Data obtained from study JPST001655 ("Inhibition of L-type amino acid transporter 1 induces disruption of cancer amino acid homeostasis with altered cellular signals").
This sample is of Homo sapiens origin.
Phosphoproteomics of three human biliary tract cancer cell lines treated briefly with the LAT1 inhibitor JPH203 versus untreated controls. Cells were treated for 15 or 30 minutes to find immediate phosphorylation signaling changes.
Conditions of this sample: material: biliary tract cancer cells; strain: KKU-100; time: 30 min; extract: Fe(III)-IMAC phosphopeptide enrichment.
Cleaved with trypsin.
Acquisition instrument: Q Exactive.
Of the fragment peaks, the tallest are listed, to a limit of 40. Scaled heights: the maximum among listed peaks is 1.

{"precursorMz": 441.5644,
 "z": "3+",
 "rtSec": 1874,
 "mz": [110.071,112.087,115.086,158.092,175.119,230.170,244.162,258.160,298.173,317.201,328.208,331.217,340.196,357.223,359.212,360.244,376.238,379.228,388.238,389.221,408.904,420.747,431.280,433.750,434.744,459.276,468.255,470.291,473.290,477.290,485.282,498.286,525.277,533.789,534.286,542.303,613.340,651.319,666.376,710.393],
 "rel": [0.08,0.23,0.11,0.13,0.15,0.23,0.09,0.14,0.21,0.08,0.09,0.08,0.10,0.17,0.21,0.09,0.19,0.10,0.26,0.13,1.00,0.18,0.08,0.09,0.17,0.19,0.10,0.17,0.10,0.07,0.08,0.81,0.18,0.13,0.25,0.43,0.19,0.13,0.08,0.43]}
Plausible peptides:
#1 (tmt)-ERPAGQLS(ph)R	0.99
PTMs: a TMT 6/10/11-plex tag on the N-terminus and phosphorylation on S8
Chemical formula: C49[13C]4H93N17[15N]O19P
Error: +0.5 ppm
Explained intensity: 62%
Bond coverage: 4 of 8
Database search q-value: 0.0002
Taxon: Homo sapiens
Order not fixed by the main ion series: P3-Q6, L7-S8
Peak identities: 175.119 [y1], 359.212 [b1], 258.160 [b2++], 434.744 [b6++], 158.092 [y1-NH3], 357.223 [y3-H3PO4], 485.282 [y4-H3PO4], 542.303 [y5-H3PO4], 613.340 [y6-H3PO4], 710.393 [y7-H3PO4], 433.750 [y8-H3PO4++], 498.286 [b2-NH3], 298.173 [b3-NH3++], 666.376 [b4-NH3], 331.217 [a1], 408.904 [parent-H3PO4+++], 112.087 [immonium R-NH3], 230.170 [intact tag]